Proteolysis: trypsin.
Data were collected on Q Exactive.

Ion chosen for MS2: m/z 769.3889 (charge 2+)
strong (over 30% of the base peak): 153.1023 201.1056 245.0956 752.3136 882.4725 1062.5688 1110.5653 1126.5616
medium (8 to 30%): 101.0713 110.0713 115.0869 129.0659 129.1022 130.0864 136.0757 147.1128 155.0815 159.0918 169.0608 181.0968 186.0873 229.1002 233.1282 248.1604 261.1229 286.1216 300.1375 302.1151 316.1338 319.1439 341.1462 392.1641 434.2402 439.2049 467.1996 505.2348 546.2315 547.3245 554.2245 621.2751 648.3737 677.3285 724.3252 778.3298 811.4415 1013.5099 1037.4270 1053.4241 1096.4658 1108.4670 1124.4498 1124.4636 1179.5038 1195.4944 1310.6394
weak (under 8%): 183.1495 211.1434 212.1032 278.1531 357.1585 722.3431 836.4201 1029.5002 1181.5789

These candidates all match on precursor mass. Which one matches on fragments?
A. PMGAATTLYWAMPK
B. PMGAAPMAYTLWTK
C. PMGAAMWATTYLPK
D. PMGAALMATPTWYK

PMGAAPMAYTLWTK, choice B.

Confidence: 90%
Ion assignments: y1-H2O+ (129.1022), y1-NH3+ (130.0864), immonium Y (136.0757), y1+ (147.1128), immonium W (159.0918), a2+ (201.1056), b2+ (229.1002), y2+ (248.1604), b3+ (286.1216), int. APM (300.1375), b4+ (357.1585), y3+ (434.2402), y4+ (547.3245), y5+ (648.3737), int. PMAYTL (677.3285), y6+ (811.4415), y7+ (882.4725), y8+ (1013.5099), y9+ (1110.5653)